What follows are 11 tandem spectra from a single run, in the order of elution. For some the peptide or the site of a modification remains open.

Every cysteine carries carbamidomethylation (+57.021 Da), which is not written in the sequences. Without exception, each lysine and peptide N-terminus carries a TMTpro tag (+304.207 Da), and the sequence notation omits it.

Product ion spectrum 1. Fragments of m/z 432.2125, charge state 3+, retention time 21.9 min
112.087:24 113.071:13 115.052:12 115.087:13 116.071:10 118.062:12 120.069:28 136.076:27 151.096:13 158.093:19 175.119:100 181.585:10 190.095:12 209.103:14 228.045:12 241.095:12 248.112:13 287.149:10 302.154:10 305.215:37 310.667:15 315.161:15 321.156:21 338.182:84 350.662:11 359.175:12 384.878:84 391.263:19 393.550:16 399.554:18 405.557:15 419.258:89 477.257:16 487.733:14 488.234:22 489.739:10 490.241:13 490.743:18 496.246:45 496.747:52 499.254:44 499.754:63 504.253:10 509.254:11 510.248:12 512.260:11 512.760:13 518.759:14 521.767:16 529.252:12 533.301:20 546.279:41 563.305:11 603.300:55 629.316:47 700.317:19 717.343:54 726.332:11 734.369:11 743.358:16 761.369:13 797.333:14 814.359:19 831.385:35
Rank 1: NNTS(+79.97)RYR [0.85]; alternatively NNT(+79.97)SRYR [0.10]
Too few site-determining ions to place the modification firmly.
Fragment ions, assuming the first:
175.119,y1
338.182,y2
419.258,b1
533.301,b2
158.093,y1-NH3
321.156,y2-NH3
477.257,y3-NH3
563.305,y4-H3PO4
391.263,a1
399.554,precursor-H3PO4³⁺
112.087,immonium R-NH3
136.076,immonium Y
305.215,cleaved tag

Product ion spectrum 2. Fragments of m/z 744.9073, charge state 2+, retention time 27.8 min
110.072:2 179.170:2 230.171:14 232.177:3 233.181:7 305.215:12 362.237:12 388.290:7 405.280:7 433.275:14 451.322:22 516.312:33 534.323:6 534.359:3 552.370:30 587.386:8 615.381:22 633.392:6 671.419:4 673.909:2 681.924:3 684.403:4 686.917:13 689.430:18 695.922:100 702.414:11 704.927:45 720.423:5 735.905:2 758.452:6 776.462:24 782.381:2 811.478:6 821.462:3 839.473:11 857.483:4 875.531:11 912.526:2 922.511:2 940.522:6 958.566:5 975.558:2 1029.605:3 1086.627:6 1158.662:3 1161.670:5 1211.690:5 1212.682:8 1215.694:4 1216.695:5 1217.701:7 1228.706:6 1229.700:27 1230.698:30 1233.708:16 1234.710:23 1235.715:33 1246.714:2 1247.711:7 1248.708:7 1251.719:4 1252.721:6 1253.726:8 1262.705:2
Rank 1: GAT(+79.97)VSHTK [0.85]; alternatively GATVS(+79.97)HTK [0.10]
Too few site-determining ions to place the modification firmly.
Fragment ions, assuming the first:
451.322,y1
552.370,y2
689.430,y3
776.462,y4
875.531,y5
362.237,b1
433.275,b2
534.359,y2-H2O
671.419,y3-H2O
758.452,y4-H2O
958.566,y6-H3PO4
1029.605,y7-H3PO4
516.312,b3-H3PO4
615.381,b4-H3PO4
702.414,b5-H3PO4
782.381,b5-H2O
839.473,b6-H3PO4
940.522,b7-H3PO4
405.280,a2
695.922,precursor-H3PO4²⁺
735.905,precursor-H2O²⁺
110.072,immonium H
305.215,cleaved tag

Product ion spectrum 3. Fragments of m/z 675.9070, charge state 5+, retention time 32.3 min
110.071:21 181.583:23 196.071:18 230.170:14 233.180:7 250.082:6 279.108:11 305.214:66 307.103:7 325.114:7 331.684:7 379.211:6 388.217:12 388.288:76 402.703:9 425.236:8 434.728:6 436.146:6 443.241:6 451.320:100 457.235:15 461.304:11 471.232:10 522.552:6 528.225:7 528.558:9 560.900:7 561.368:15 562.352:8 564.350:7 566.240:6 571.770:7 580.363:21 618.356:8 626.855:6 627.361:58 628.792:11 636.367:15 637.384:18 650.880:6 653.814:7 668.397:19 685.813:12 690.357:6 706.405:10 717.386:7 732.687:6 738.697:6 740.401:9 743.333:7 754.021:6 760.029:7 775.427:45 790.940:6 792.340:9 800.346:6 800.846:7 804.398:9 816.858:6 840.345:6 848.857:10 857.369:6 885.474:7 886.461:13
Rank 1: M(+15.99)THNHSNNNNDNMKQS(+79.97)S(+79.97)GEK [0.99]
Fragment ions:
451.320,y1
580.363,y2
637.384,y3
690.357,b3
804.398,b4
402.703,b4²⁺
471.232,b5²⁺
571.770,b7²⁺
628.792,b8²⁺
685.813,b9²⁺
800.346,b11²⁺
857.369,b12²⁺
562.352,y2-H2O
706.405,y4-H3PO4
717.386,y7-H3PO4²⁺
740.401,b4-CH4SO
848.857,b12-NH3²⁺
110.071,immonium H
305.214,cleaved tag
800.846,b11²⁺+i

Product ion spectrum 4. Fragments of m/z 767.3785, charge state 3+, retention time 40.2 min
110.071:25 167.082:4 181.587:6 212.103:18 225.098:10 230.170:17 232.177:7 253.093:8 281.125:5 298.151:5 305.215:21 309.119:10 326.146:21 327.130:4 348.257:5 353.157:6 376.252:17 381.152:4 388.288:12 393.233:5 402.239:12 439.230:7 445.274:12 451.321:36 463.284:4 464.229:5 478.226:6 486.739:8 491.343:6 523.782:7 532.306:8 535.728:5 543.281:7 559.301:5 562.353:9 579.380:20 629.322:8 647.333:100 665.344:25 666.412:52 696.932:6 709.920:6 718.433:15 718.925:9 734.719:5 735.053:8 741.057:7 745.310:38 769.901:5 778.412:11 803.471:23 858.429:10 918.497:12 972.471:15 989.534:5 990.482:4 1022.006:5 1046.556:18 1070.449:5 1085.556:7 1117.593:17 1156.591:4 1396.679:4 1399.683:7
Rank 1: ASS(+79.97)DPNNLAGADHSQK [0.90]; alternatively AS(+79.97)SDPNNLAGADHSQK [0.05]
Too few site-determining ions to place the modification firmly.
Fragment ions, assuming the first:
451.321,y1
579.380,y2
666.412,y3
803.471,y4
402.239,y4²⁺
918.497,y5
989.534,y6
1046.556,y7
523.782,y7²⁺
1117.593,y8
559.301,y8²⁺
778.412,y12²⁺
376.252,b1
463.284,b2
745.310,b4
1070.449,b7
562.353,y2-NH3
393.233,y4-H2O²⁺
769.901,y12-NH3²⁺
445.274,b2-H2O
532.306,b3-H3PO4
647.333,b4-H3PO4
858.429,b6-H3PO4
972.471,b7-H3PO4
1085.556,b8-H3PO4
1156.591,b9-H3PO4
1399.683,b12-H3PO4
348.257,a1
734.719,precursor-H3PO4³⁺
212.103,internal PN
225.098,internal HS
253.093,internal DH
326.146,internal PNN
327.130,internal DPN
353.157,internal HSQ
381.152,internal GADH
439.230,internal PNNL
110.071,immonium H
305.215,cleaved tag
735.053,precursor-H3PO4³⁺+i

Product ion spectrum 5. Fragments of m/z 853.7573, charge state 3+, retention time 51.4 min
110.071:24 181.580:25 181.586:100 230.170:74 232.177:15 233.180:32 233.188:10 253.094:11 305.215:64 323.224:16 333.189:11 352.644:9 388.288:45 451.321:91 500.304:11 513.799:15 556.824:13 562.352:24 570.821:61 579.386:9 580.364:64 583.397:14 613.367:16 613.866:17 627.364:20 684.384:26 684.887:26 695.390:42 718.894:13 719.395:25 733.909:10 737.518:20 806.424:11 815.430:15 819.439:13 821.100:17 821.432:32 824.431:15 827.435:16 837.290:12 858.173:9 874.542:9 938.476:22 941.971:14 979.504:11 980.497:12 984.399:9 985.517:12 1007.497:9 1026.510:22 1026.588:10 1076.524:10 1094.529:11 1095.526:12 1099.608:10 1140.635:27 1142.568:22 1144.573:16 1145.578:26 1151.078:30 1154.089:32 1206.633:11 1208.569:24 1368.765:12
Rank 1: KCENINS(+79.97)SNEDEK [0.60]; alternatively KCENINSS(+79.97)NEDEK [0.35]
Too few site-determining ions to place the modification firmly.
Fragment ions, assuming the first:
451.321,y1
580.364,y2
695.390,y3
824.431,y4
938.476,y5
737.518,b1
1026.588,b3
513.799,b3²⁺
1140.635,b4
570.821,b4²⁺
627.364,b5²⁺
684.384,b6²⁺
562.352,y2-H2O
806.424,y4-H2O
1007.497,y6-H2O
1094.529,y7-H3PO4
1208.569,y8-H3PO4
718.894,b7-H3PO4²⁺
819.439,b9-H3PO4²⁺
821.100,precursor-H3PO4³⁺
305.215,cleaved tag
684.887,b6²⁺+i
821.432,precursor-H3PO4³⁺+i
1095.526,y7-H3PO4+i

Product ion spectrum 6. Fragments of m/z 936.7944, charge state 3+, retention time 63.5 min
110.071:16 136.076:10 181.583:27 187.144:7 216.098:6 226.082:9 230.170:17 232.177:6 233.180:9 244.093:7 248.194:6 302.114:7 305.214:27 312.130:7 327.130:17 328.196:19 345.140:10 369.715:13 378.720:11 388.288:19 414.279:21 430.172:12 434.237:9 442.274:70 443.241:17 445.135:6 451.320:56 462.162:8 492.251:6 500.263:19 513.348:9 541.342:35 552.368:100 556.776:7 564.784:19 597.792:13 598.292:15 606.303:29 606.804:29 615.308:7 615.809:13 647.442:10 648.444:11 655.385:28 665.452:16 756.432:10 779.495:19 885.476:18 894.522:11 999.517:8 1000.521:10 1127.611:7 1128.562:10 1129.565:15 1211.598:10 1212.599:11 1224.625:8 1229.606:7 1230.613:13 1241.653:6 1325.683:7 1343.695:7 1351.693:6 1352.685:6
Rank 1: HVNTENETIQNS(+79.97)YDNITK [0.80]; alternatively HVNTENETIQNSY(+79.97)DNITK [0.10]; alternatively HVNTENET(+79.97)IQNSYDNITK [0.05]
Too few site-determining ions to place the modification firmly.
Fragment ions, assuming the first:
451.320,y1
552.368,y2
665.452,y3
779.495,y4
894.522,y5
442.274,b1
541.342,b2
655.385,b3
328.196,b3²⁺
756.432,b4
378.720,b4²⁺
885.476,b5
443.241,b5²⁺
999.517,b6
500.263,b6²⁺
1128.562,b7
564.784,b7²⁺
1229.606,b8
615.308,b8²⁺
647.442,y3-H2O
369.715,b4-H2O²⁺
434.237,b5-H2O²⁺
1211.598,b8-H2O
606.303,b8-H2O²⁺
414.279,a1
513.348,a2
216.098,internal NT
226.082,internal EN-H2O
244.093,internal EN
327.130,internal NTE-H2O
345.140,internal NTE
110.071,immonium H
136.076,immonium Y
305.214,cleaved tag
606.804,b8-H2O²⁺+i
1212.599,b8-H2O+i

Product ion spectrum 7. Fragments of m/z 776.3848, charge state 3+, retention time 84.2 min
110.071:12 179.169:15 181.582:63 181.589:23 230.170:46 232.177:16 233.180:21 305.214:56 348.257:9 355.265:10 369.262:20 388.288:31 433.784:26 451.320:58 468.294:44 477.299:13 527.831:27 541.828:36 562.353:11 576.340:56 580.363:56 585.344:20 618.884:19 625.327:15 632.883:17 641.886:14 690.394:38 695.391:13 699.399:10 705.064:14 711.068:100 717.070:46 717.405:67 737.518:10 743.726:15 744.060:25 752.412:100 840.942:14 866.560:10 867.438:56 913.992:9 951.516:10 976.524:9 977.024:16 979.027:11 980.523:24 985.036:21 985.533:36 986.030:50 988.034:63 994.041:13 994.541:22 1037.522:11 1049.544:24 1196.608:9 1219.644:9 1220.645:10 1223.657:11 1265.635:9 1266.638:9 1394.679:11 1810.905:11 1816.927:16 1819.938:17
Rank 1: KET(+79.97)Y(+79.97)NDDIEK [0.85]
Fragment ions:
451.320,y1
580.363,y2
737.518,b1
369.262,b1²⁺
866.560,b2
433.784,b2²⁺
562.353,y2-H2O
743.726,precursor-H3PO4³⁺
305.214,cleaved tag
744.060,precursor-H3PO4³⁺+i

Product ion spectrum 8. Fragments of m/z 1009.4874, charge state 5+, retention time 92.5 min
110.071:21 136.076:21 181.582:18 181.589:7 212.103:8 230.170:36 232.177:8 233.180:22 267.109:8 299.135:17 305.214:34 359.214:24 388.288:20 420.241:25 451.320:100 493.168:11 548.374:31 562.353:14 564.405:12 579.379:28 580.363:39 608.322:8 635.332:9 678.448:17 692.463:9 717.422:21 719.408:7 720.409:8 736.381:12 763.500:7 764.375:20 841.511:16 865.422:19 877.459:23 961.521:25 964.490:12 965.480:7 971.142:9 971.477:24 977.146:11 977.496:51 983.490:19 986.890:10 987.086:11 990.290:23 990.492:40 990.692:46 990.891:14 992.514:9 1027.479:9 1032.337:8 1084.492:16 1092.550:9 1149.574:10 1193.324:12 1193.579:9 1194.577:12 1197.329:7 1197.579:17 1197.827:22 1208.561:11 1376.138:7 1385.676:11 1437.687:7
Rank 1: DSTQEVEDNIKDS(+79.97)IEGNKDDNANISNDDEEHEK [0.60]; alternatively DSTQEVEDNIKDSIEGNKDDNANIS(+79.97)NDDEEHEK [0.30]
Too few site-determining ions to place the modification firmly.
Fragment ions, assuming the first:
451.320,y1
580.363,y2
717.422,y3
359.214,y3²⁺
420.241,b1
608.322,b3
736.381,b4
865.422,b5
964.490,b6
1208.561,b8
562.353,y2-H2O
983.490,b12-NH3²⁺
110.071,immonium H
305.214,cleaved tag

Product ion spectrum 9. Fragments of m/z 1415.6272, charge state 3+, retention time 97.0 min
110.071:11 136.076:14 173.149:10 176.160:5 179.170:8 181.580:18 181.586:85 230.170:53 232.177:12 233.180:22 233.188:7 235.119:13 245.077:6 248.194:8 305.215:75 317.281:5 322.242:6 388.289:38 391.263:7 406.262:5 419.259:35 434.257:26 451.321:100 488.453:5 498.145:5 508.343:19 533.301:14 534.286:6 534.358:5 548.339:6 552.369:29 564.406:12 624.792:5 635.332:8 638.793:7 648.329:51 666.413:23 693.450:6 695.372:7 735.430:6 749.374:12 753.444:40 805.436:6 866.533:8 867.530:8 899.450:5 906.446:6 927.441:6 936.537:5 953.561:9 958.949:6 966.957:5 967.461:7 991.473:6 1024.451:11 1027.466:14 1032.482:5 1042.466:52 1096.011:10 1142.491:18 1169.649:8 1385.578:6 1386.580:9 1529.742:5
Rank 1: NNDTYDDQDKDEQYVDT(+79.97)DDS(+79.97)FSLSNTK [0.55]; alternatively NNDTYDDQDKDEQY(+79.97)VDTDDS(+79.97)FSLSNTK [0.35]
Too few site-determining ions to place the modification firmly.
Fragment ions, assuming the first:
451.321,y1
552.369,y2
666.413,y3
753.444,y4
866.533,y5
953.561,y6
419.259,b1
533.301,b2
648.329,b3
749.374,b4
1027.466,b6
1142.491,b7
1385.578,b9
966.957,b11²⁺
534.358,y2-H2O
735.430,y4-H2O
936.537,y6-NH3
1169.649,y8-H3PO4
391.263,a1
805.436,internal KDEQ
136.076,immonium Y
305.215,cleaved tag
867.530,y5+i
967.461,b11²⁺+i
1386.580,b9+i

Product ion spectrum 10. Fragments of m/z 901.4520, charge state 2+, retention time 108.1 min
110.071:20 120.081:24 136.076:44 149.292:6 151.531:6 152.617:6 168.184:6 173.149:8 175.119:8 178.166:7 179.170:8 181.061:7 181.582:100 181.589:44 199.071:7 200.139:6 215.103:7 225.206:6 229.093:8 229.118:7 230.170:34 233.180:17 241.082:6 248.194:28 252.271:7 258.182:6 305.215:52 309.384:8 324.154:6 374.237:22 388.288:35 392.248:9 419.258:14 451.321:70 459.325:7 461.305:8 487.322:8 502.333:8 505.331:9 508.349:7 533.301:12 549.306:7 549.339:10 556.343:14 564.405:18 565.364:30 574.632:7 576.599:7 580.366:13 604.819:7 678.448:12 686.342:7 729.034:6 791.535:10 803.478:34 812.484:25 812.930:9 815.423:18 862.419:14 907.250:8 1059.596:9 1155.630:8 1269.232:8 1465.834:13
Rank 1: SIS(+79.97)S(+79.97)GDLLNK [0.85]
Fragment ions:
451.321,y1
565.364,y2
678.448,y3
791.535,y4
392.248,b1
505.331,b2
487.322,b2-H2O
305.215,cleaved tag

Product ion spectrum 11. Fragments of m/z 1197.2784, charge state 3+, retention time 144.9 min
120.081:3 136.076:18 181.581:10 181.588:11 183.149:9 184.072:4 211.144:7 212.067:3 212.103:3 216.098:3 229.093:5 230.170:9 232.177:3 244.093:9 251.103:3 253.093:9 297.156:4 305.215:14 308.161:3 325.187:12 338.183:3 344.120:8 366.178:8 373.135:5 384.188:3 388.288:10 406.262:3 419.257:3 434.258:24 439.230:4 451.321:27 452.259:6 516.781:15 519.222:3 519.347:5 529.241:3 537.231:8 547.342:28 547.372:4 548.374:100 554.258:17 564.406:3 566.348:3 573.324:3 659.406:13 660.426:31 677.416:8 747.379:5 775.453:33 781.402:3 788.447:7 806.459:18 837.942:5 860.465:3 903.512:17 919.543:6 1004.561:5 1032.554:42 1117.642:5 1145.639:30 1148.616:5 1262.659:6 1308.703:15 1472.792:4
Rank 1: EIIDQELYSS(+79.97)NLLTNPLNNDIEEPK [0.45]; alternatively EIIDQELYS(+79.97)SNLLTNPLNNDIEEPK [0.30]; alternatively EIIDQELYSSNLLT(+79.97)NPLNNDIEEPK [0.25]
Too few site-determining ions to place the modification firmly.
Fragment ions, assuming the first:
451.321,y1
548.374,y2
677.416,y3
806.459,y4
919.543,y5
1148.616,y7
1262.659,y8
1472.792,y10
434.258,b1
547.342,b2
660.426,b3
775.453,b4
903.512,b5
1032.554,b6
1145.639,b7
1308.703,b8
659.406,y3-H2O
788.447,y4-H2O
406.262,a1
519.347,a2
1004.561,a6
1117.642,a7
183.149,internal PL-CO
211.144,internal PL
212.103,internal NP
216.098,internal TN
229.093,internal NN
244.093,internal DQ
251.103,internal YS
325.187,internal NPL
344.120,internal NND
373.135,internal DQE
439.230,internal NPLN
554.258,internal PLNND
136.076,immonium Y
305.215,cleaved tag

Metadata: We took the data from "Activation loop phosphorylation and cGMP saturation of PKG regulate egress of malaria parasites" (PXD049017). Sample origin: Plasmodium falciparum 3D7. Conditions of this sample: strain: 3D7; material: schizonts; treatment: compound 2 for 2 h then washout for 15 min; extract: phosphopeptides (SMOAC TiO2 and Fe-NTA), high pH reversed-phase fraction; tmt mix: PKG-GFP control, pkg T695A and pkg T695E lines (rapamycin treated), 3 biological x 2 technical replicates; fraction: 4. The sample was digested using trypsin. Instrument and fragmentation method: Orbitrap Eclipse, HCD.